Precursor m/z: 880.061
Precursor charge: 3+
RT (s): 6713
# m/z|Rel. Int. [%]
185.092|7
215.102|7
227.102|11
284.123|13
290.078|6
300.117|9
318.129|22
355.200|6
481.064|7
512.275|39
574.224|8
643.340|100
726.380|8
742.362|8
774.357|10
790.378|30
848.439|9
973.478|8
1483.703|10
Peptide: TTDVTGNC[+57.0215]ELPEGVEM[+15.9949]VM[+15.9949]PGDNIK [weak]
Identified fragments: 185.09 -> b2-H2O; 215.10 -> DV internal; 227.10 -> PE internal; 284.12 -> PEG internal; 290.08 -> C[+57.0215]E internal; 300.12 -> b3-H2O; 318.13 -> b3; 643.34 -> y6; 726.38 -> y7-CH4SO; 742.36 -> y14-CH4SO^2; 774.36 -> y14^2; 790.38 -> y7; 1483.70 -> y14-CH4SO

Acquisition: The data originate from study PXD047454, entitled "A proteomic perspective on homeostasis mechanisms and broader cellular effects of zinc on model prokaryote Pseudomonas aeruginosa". The analysed material came from Pseudomonas aeruginosa PAO1. Enzymatic digestion was performed using trypsin. The data come from Q Exactive.